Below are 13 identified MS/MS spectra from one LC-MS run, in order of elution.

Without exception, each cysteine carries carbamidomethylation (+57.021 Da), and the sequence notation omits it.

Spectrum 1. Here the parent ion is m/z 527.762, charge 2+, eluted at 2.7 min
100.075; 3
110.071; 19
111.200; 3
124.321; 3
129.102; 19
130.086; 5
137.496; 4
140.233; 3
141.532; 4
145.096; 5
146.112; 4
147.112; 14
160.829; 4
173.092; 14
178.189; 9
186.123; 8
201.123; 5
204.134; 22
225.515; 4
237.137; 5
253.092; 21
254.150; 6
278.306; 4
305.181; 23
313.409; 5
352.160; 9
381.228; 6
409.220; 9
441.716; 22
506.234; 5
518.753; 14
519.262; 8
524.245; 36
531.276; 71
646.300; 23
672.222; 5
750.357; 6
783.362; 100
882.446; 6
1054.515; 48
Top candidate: ATVHDPETGK, probability 0.99
Monoisotopic mass: 1053.5091 Da
Share of listed intensity explained: 85%
Ions assigned:
100.075; 3 = none
110.071; 19 = immonium H
111.200; 3 = none
124.321; 3 = none
129.102; 19 = y1-H2O
130.086; 5 = y1-NH3
137.496; 4 = none
140.233; 3 = none
141.532; 4 = none
145.096; 5 = a2
146.112; 4 = none
147.112; 14 = y1
160.829; 4 = none
173.092; 14 = b2
178.189; 9 = none
186.123; 8 = y2-H2O
201.123; 5 = int TV
204.134; 22 = y2
225.515; 4 = none
237.137; 5 = none
253.092; 21 = int HD
254.150; 6 = b3-H2O
278.306; 4 = none
305.181; 23 = y3
313.409; 5 = none
352.160; 9 = int VHD
381.228; 6 = none
409.220; 9 = b4
441.716; 22 = y8²⁺
506.234; 5 = b5-H2O
518.753; 14 = p-H2O²⁺
519.262; 8 = none
524.245; 36 = b5
531.276; 71 = y5
646.300; 23 = y6
672.222; 5 = none
750.357; 6 = none
783.362; 100 = y7
882.446; 6 = none
1054.515; 48 = p

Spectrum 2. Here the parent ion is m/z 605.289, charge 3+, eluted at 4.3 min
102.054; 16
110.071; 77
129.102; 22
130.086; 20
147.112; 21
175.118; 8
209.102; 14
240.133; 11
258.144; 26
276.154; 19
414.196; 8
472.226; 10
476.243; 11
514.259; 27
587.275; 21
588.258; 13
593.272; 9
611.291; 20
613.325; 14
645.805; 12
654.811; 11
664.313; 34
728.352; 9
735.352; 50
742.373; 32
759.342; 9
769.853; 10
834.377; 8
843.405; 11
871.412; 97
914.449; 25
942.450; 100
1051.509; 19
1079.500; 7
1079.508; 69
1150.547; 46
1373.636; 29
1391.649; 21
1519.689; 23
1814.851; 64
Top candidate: RELDVEEAHAASTEEK, probability 0.99
Monoisotopic mass: 1812.8490 Da
Share of listed intensity explained: 79%
Ions assigned:
102.054; 16 = immonium E
110.071; 77 = immonium H
129.102; 22 = y1-H2O
130.086; 20 = y1-NH3
147.112; 21 = y1
175.118; 8 = none
209.102; 14 = int AH
240.133; 11 = none
258.144; 26 = y2-H2O
276.154; 19 = y2
414.196; 8 = none
472.226; 10 = y9²⁺
476.243; 11 = none
514.259; 27 = b4
587.275; 21 = none
588.258; 13 = none
593.272; 9 = y5
611.291; 20 = b11²⁺
613.325; 14 = b5
645.805; 12 = b12-H2O²⁺
654.811; 11 = b12²⁺
664.313; 34 = y6
728.352; 9 = none
735.352; 50 = y7
742.373; 32 = b6
759.342; 9 = none
769.853; 10 = b14²⁺
834.377; 8 = b15²⁺
843.405; 11 = none
871.412; 97 = b7
914.449; 25 = a8
942.450; 100 = b8
1051.509; 19 = a9
1079.500; 7 = none
1079.508; 69 = b9
1150.547; 46 = b10
1373.636; 29 = none
1391.649; 21 = b13-H2O
1519.689; 23 = none
1814.851; 64 = none

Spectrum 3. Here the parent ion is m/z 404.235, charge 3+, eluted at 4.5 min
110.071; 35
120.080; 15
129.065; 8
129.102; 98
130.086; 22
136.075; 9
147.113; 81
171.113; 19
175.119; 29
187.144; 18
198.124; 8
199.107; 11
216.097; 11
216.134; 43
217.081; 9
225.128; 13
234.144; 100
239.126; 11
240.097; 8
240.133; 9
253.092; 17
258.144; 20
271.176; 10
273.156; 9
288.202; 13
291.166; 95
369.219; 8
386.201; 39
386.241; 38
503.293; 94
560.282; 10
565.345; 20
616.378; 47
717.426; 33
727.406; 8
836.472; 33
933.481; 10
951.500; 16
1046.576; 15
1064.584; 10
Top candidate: KLDHTLSQIR, probability 0.99
Monoisotopic mass: 1209.6830 Da
Share of listed intensity explained: 30%
Ions assigned:
110.071; 35 = immonium H
120.080; 15 = none
129.065; 8 = none
129.102; 98 = none
130.086; 22 = none
136.075; 9 = none
147.113; 81 = none
171.113; 19 = none
175.119; 29 = y1
187.144; 18 = none
198.124; 8 = none
199.107; 11 = none
216.097; 11 = none
216.134; 43 = none
217.081; 9 = none
225.128; 13 = none
234.144; 100 = none
239.126; 11 = b4-NH3²⁺
240.097; 8 = none
240.133; 9 = none
253.092; 17 = none
258.144; 20 = none
271.176; 10 = y2-NH3
273.156; 9 = none
288.202; 13 = y2
291.166; 95 = none
369.219; 8 = none
386.201; 39 = none
386.241; 38 = none
503.293; 94 = y4
560.282; 10 = none
565.345; 20 = none
616.378; 47 = y5
717.426; 33 = y6
727.406; 8 = none
836.472; 33 = y7-H2O
933.481; 10 = none
951.500; 16 = y8-H2O
1046.576; 15 = none
1064.584; 10 = y9-H2O

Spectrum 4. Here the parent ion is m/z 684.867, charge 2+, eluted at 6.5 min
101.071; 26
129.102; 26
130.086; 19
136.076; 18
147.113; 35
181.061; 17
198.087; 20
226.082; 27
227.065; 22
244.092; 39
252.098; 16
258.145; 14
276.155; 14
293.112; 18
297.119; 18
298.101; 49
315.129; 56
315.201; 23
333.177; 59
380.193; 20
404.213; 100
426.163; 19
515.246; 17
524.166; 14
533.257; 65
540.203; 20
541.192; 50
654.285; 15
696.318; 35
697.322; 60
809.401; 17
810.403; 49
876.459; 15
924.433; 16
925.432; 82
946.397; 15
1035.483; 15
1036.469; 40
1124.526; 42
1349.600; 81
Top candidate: IEHLNATFQPAK, probability 0.90
Monoisotopic mass: 1367.7197 Da
Share of listed intensity explained: 13%
Ions assigned:
101.071; 26 = immonium Q
129.102; 26 = y1-H2O
130.086; 19 = y1-NH3
136.076; 18 = none
147.113; 35 = y1
181.061; 17 = none
198.087; 20 = none
226.082; 27 = none
227.065; 22 = none
244.092; 39 = none
252.098; 16 = none
258.145; 14 = none
276.155; 14 = none
293.112; 18 = none
297.119; 18 = none
298.101; 49 = none
315.129; 56 = none
315.201; 23 = y3
333.177; 59 = none
380.193; 20 = b3
404.213; 100 = none
426.163; 19 = none
515.246; 17 = none
524.166; 14 = none
533.257; 65 = none
540.203; 20 = none
541.192; 50 = none
654.285; 15 = none
696.318; 35 = none
697.322; 60 = none
809.401; 17 = none
810.403; 49 = none
876.459; 15 = y8
924.433; 16 = none
925.432; 82 = none
946.397; 15 = none
1035.483; 15 = none
1036.469; 40 = none
1124.526; 42 = none
1349.600; 81 = none

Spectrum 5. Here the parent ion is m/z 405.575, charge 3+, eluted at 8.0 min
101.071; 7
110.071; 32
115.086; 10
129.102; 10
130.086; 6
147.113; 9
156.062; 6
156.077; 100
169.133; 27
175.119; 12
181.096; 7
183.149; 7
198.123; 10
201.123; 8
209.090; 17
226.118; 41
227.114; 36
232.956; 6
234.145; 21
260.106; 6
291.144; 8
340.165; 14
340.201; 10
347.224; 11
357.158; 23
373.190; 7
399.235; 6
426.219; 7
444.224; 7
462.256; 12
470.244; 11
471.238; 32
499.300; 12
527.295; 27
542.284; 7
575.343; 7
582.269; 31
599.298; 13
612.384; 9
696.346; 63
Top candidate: LREQILDLSK, probability 0.90
Monoisotopic mass: 1213.7030 Da
Share of listed intensity explained: 17%
Ions assigned:
101.071; 7 = immonium Q
110.071; 32 = none
115.086; 10 = none
129.102; 10 = y1-H2O
130.086; 6 = y1-NH3
147.113; 9 = y1
156.062; 6 = none
156.077; 100 = none
169.133; 27 = none
175.119; 12 = none
181.096; 7 = none
183.149; 7 = none
198.123; 10 = none
201.123; 8 = none
209.090; 17 = none
226.118; 41 = none
227.114; 36 = none
232.956; 6 = none
234.145; 21 = y2
260.106; 6 = none
291.144; 8 = none
340.165; 14 = none
340.201; 10 = none
347.224; 11 = none
357.158; 23 = none
373.190; 7 = none
399.235; 6 = b3
426.219; 7 = none
444.224; 7 = none
462.256; 12 = y4
470.244; 11 = none
471.238; 32 = none
499.300; 12 = a4
527.295; 27 = b4
542.284; 7 = none
575.343; 7 = y5
582.269; 31 = none
599.298; 13 = none
612.384; 9 = none
696.346; 63 = none

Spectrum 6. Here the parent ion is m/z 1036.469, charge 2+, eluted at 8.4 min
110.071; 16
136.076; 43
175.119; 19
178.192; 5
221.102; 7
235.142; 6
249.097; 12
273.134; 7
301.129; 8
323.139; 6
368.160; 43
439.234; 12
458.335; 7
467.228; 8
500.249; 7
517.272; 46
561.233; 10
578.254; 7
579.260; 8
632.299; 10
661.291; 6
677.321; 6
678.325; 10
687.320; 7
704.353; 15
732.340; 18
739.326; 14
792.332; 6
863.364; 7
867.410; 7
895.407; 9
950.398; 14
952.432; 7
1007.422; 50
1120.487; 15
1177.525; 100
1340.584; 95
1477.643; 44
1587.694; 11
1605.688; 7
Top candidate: FGYVQHYGLGSACDNVER, probability 0.99
Monoisotopic mass: 2070.9218 Da
Share of listed intensity explained: 88%
Ions assigned:
110.071; 16 = immonium H
136.076; 43 = immonium Y
175.119; 19 = y1
178.192; 5 = none
221.102; 7 = none
235.142; 6 = none
249.097; 12 = none
273.134; 7 = int HY-CO
301.129; 8 = int HY
323.139; 6 = none
368.160; 43 = b3
439.234; 12 = a4
458.335; 7 = none
467.228; 8 = b4
500.249; 7 = y4-NH3
517.272; 46 = y4
561.233; 10 = none
578.254; 7 = b5-NH3
579.260; 8 = none
632.299; 10 = y5
661.291; 6 = none
677.321; 6 = none
678.325; 10 = none
687.320; 7 = none
704.353; 15 = a6
732.340; 18 = b6
739.326; 14 = y13²⁺
792.332; 6 = y6
863.364; 7 = y7
867.410; 7 = a7
895.407; 9 = b7
950.398; 14 = y8
952.432; 7 = b8
1007.422; 50 = y9
1120.487; 15 = y10
1177.525; 100 = y11
1340.584; 95 = y12
1477.643; 44 = y13
1587.694; 11 = y14-H2O
1605.688; 7 = y14

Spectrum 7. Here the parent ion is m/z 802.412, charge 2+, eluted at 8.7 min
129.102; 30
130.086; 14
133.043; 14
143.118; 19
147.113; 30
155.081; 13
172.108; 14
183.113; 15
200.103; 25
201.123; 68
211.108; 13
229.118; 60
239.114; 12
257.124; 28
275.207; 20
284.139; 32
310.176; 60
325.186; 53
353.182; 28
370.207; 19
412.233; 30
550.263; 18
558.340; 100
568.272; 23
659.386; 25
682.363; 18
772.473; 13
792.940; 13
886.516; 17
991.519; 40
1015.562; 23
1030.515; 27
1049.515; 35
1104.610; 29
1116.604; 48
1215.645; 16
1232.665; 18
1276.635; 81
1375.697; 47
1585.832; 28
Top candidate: EVVCTENLTPWKK, probability 0.99
Monoisotopic mass: 1602.8076 Da
Share of listed intensity explained: 60%
Ions assigned:
129.102; 30 = y1-H2O
130.086; 14 = y1-NH3
133.043; 14 = immonium C(cam)
143.118; 19 = none
147.113; 30 = y1
155.081; 13 = none
172.108; 14 = none
183.113; 15 = none
200.103; 25 = none
201.123; 68 = a2
211.108; 13 = b2-H2O
229.118; 60 = b2
239.114; 12 = none
257.124; 28 = none
275.207; 20 = y2
284.139; 32 = int PW
310.176; 60 = b3-H2O
325.186; 53 = none
353.182; 28 = none
370.207; 19 = none
412.233; 30 = int PWK
550.263; 18 = none
558.340; 100 = y4
568.272; 23 = none
659.386; 25 = y5
682.363; 18 = none
772.473; 13 = y6
792.940; 13 = none
886.516; 17 = y7
991.519; 40 = none
1015.562; 23 = y8
1030.515; 27 = none
1049.515; 35 = none
1104.610; 29 = none
1116.604; 48 = y9
1215.645; 16 = none
1232.665; 18 = none
1276.635; 81 = y10
1375.697; 47 = y11
1585.832; 28 = none

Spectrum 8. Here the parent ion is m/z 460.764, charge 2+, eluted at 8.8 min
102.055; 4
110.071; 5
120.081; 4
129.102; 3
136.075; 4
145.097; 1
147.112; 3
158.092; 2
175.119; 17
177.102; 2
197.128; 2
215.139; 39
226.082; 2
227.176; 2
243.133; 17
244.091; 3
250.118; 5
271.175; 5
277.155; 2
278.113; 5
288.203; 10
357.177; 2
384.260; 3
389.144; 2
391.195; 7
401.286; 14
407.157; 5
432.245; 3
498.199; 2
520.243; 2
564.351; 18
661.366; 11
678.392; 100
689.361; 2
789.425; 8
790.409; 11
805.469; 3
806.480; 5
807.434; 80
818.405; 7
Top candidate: IENYLLR, probability 0.99
Monoisotopic mass: 919.5127 Da
Share of listed intensity explained: 90%
Ions assigned:
102.055; 4 = immonium E
110.071; 5 = none
120.081; 4 = none
129.102; 3 = none
136.075; 4 = immonium Y
145.097; 1 = none
147.112; 3 = none
158.092; 2 = y1-NH3
175.119; 17 = y1
177.102; 2 = none
197.128; 2 = none
215.139; 39 = a2
226.082; 2 = int EN-H2O
227.176; 2 = int LL
243.133; 17 = b2
244.091; 3 = int EN
250.118; 5 = int NY-CO
271.175; 5 = y2-NH3
277.155; 2 = int YL
278.113; 5 = int NY
288.203; 10 = y2
357.177; 2 = b3
384.260; 3 = y3-NH3
389.144; 2 = int ENY-H2O
391.195; 7 = int NYL
401.286; 14 = y3
407.157; 5 = int ENY
432.245; 3 = none
498.199; 2 = none
520.243; 2 = b4
564.351; 18 = y4
661.366; 11 = y5-NH3
678.392; 100 = y5
689.361; 2 = none
789.425; 8 = y6-H2O
790.409; 11 = y6-NH3
805.469; 3 = none
806.480; 5 = none
807.434; 80 = y6
818.405; 7 = none

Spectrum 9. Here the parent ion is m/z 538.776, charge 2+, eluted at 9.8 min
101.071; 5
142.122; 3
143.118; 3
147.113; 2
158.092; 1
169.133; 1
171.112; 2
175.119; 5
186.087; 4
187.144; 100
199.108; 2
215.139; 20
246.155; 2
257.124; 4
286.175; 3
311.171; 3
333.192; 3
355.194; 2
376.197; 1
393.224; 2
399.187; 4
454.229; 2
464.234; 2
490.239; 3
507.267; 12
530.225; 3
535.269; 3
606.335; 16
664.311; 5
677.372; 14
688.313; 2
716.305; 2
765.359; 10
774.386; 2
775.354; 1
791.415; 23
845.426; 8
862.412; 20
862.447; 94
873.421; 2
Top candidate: TLPTEAMWK, probability 0.99
Monoisotopic mass: 1075.5372 Da
Share of listed intensity explained: 45%
Ions assigned:
101.071; 5 = none
142.122; 3 = none
143.118; 3 = none
147.113; 2 = y1
158.092; 1 = none
169.133; 1 = none
171.112; 2 = int PT-CO
175.119; 5 = none
186.087; 4 = none
187.144; 100 = a2
199.108; 2 = int PT
215.139; 20 = b2
246.155; 2 = none
257.124; 4 = none
286.175; 3 = none
311.171; 3 = none
333.192; 3 = y2
355.194; 2 = none
376.197; 1 = none
393.224; 2 = none
399.187; 4 = int PTEA
454.229; 2 = none
464.234; 2 = y3
490.239; 3 = none
507.267; 12 = none
530.225; 3 = int PTEAM
535.269; 3 = y4
606.335; 16 = none
664.311; 5 = y5
677.372; 14 = none
688.313; 2 = none
716.305; 2 = int PTEAMW
765.359; 10 = y6
774.386; 2 = none
775.354; 1 = none
791.415; 23 = none
845.426; 8 = none
862.412; 20 = y7
862.447; 94 = none
873.421; 2 = none

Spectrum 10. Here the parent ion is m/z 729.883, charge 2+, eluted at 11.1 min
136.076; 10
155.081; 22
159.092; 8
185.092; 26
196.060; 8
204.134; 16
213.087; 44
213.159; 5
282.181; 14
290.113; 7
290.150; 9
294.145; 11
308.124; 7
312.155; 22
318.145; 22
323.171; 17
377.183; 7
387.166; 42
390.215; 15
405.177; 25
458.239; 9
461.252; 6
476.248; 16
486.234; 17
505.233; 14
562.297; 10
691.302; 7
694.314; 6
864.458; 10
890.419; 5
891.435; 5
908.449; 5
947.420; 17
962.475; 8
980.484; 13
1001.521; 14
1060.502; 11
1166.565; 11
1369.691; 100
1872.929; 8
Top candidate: VTVVLGAQWGDEGK, probability 0.90
Monoisotopic mass: 1457.7514 Da
Share of listed intensity explained: 12%
Ions assigned:
136.076; 10 = none
155.081; 22 = none
159.092; 8 = immonium W
185.092; 26 = none
196.060; 8 = none
204.134; 16 = y2
213.087; 44 = none
213.159; 5 = none
282.181; 14 = b3-H2O
290.113; 7 = none
290.150; 9 = none
294.145; 11 = none
308.124; 7 = none
312.155; 22 = none
318.145; 22 = none
323.171; 17 = none
377.183; 7 = none
387.166; 42 = none
390.215; 15 = none
405.177; 25 = none
458.239; 9 = none
461.252; 6 = none
476.248; 16 = none
486.234; 17 = none
505.233; 14 = none
562.297; 10 = none
691.302; 7 = y6
694.314; 6 = none
864.458; 10 = none
890.419; 5 = none
891.435; 5 = none
908.449; 5 = none
947.420; 17 = y9
962.475; 8 = none
980.484; 13 = none
1001.521; 14 = none
1060.502; 11 = y10
1166.565; 11 = none
1369.691; 100 = none
1872.929; 8 = none

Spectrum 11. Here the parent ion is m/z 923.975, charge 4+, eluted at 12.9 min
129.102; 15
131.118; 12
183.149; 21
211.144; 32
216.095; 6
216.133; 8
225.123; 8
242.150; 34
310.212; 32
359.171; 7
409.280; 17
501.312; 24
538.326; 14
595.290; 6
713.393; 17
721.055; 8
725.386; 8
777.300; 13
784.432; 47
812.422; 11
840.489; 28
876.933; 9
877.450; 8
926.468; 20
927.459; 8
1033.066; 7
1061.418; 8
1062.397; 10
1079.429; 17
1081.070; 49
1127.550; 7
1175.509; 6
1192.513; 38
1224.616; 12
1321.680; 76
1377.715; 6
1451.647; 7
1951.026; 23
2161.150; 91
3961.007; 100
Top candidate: LQPFNSSEDSTNLVPLVVESSKPPEVDAPDKTPR, probability 0.90
Monoisotopic mass: 3691.8581 Da
Share of listed intensity explained: 67%
Ions assigned:
129.102; 15 = none
131.118; 12 = none
183.149; 21 = int PL-CO
211.144; 32 = int PL
216.095; 6 = int TN
216.133; 8 = int SK
225.123; 8 = b2-NH3
242.150; 34 = b2
310.212; 32 = int LVP
359.171; 7 = int PFN
409.280; 17 = int VPLV
501.312; 24 = y4
538.326; 14 = int PLVVE
595.290; 6 = none
713.393; 17 = y6
721.055; 8 = y20³⁺
725.386; 8 = y13²⁺
777.300; 13 = none
784.432; 47 = y7
812.422; 11 = y15²⁺
840.489; 28 = none
876.933; 9 = y16²⁺
877.450; 8 = none
926.468; 20 = y17²⁺
927.459; 8 = none
1033.066; 7 = none
1061.418; 8 = none
1062.397; 10 = none
1079.429; 17 = none
1081.070; 49 = y20²⁺
1127.550; 7 = y10
1175.509; 6 = none
1192.513; 38 = none
1224.616; 12 = y11
1321.680; 76 = y12
1377.715; 6 = none
1451.647; 7 = none
1951.026; 23 = y18
2161.150; 91 = y20
3961.007; 100 = none

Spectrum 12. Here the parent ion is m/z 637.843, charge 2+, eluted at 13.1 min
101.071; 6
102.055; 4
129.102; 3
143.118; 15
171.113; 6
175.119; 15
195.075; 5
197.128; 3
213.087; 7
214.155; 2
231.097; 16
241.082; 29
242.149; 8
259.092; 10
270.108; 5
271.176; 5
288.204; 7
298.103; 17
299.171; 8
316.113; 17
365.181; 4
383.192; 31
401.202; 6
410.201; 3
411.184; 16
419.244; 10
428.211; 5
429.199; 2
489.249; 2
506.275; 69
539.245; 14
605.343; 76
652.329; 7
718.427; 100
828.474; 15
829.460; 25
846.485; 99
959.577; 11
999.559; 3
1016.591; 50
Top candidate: EEGLQLVSMIR, probability 0.99
Monoisotopic mass: 1273.6700 Da
Share of listed intensity explained: 92%
Ions assigned:
101.071; 6 = immonium Q
102.055; 4 = a1
129.102; 3 = none
143.118; 15 = int GL-CO
171.113; 6 = int GL
175.119; 15 = y1
195.075; 5 = none
197.128; 3 = none
213.087; 7 = none
214.155; 2 = int LQ-CO
231.097; 16 = a2
241.082; 29 = b2-H2O
242.149; 8 = int LQ
259.092; 10 = b2
270.108; 5 = none
271.176; 5 = y2-NH3
288.204; 7 = y2
298.103; 17 = b3-H2O
299.171; 8 = int GLQ
316.113; 17 = b3
365.181; 4 = none
383.192; 31 = none
401.202; 6 = a4
410.201; 3 = none
411.184; 16 = b4-H2O
419.244; 10 = y3
428.211; 5 = int EGLQ
429.199; 2 = b4
489.249; 2 = y4-NH3
506.275; 69 = y4
539.245; 14 = b5-H2O
605.343; 76 = y5
652.329; 7 = b6-H2O
718.427; 100 = y6
828.474; 15 = y7-H2O
829.460; 25 = y7-NH3
846.485; 99 = y7
959.577; 11 = y8
999.559; 3 = y9-NH3
1016.591; 50 = y9

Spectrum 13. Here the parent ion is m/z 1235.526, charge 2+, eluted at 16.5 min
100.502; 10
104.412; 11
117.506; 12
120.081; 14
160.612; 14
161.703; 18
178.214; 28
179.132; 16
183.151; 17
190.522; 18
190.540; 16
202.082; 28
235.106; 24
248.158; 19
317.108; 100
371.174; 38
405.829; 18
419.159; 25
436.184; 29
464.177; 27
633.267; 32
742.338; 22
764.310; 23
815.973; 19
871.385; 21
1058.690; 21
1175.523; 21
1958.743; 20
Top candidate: SNDFVCPICFDMIEEAYMTK, probability 0.90
Monoisotopic mass: 2469.0361 Da
Share of listed intensity explained: 53%
Ions assigned:
100.502; 10 = none
104.412; 11 = none
117.506; 12 = none
120.081; 14 = immonium F
160.612; 14 = none
161.703; 18 = none
178.214; 28 = none
179.132; 16 = none
183.151; 17 = none
190.522; 18 = none
190.540; 16 = none
202.082; 28 = b2
235.106; 24 = none
248.158; 19 = y2
317.108; 100 = b3
371.174; 38 = int CPI
405.829; 18 = none
419.159; 25 = none
436.184; 29 = a4
464.177; 27 = b4
633.267; 32 = int PICFD
742.338; 22 = y6
764.310; 23 = int PICFDM
815.973; 19 = none
871.385; 21 = y7
1058.690; 21 = none
1175.523; 21 = none
1958.743; 20 = none

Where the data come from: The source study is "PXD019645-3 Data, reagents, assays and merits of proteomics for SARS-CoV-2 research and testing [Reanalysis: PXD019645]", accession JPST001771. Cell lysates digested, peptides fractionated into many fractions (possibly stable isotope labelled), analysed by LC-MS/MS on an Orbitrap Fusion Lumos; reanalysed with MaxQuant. Protease used: trypsin. Spectra were acquired on Orbitrap Fusion Lumos.